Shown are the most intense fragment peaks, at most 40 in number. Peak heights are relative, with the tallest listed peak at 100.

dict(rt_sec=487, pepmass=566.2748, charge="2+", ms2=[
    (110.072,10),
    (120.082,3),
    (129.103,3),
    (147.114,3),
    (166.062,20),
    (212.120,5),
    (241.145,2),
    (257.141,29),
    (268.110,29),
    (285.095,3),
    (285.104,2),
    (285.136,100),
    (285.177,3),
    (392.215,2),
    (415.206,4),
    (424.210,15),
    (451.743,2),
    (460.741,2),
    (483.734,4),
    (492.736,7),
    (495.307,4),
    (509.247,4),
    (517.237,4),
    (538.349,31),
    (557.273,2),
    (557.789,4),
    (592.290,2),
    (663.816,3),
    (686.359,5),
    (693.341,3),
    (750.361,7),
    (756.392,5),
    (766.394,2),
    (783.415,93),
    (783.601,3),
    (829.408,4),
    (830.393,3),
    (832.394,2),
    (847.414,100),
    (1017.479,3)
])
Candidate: FHPGTGVGM[Oxidation]GR, almost certain, 99%
Formula: C48H74N16O14S; Theoretical neutral mass: 1130.5291 Da; Precursor error: +5.2 ppm; Intensity explained: 74%; Cleavages seen: 5 of 10; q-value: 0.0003; Order taken from the database: G6-R11
Labelled peaks: 847.414 (y9) | 285.136 (b2) | 783.415 (y9-CH4SO) | 257.141 (a2) | 424.210 (y9++) | 110.072 (imm. H) | 750.361 (y8) | 492.736 (y10++) | 686.359 (y8-CH4SO) | 415.206 (y9-H2O++) | 829.408 (y9-H2O) | 483.734 (y10-H2O++) | 830.393 (y9-NH3) | 120.082 (imm. F) | 693.341 (y7) | 592.290 (y6) | 460.741 (y10-CH4SO++) | 557.273 (precursor-H2O++)

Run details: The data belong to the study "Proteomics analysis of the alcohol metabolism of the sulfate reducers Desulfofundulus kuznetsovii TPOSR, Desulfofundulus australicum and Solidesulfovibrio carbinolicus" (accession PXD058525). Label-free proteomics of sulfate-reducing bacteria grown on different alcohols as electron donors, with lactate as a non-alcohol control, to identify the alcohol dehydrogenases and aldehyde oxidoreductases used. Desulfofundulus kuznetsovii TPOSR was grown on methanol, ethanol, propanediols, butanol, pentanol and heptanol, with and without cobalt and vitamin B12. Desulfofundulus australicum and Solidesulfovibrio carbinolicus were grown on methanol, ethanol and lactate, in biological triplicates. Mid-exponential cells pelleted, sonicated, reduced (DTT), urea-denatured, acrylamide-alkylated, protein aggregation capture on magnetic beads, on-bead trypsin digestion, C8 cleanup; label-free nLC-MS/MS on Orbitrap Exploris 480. Recorded for this sample: material: cells; genotype: wild type; treatment: electron donor: ethanol; dose: 20 mM; medium: sulfate basal medium with cobalt and vitamin B12; time: mid-exponential phase. Protease: trypsin. Tandem mass spectra were obtained on Orbitrap Exploris 480 by means of HCD fragmentation.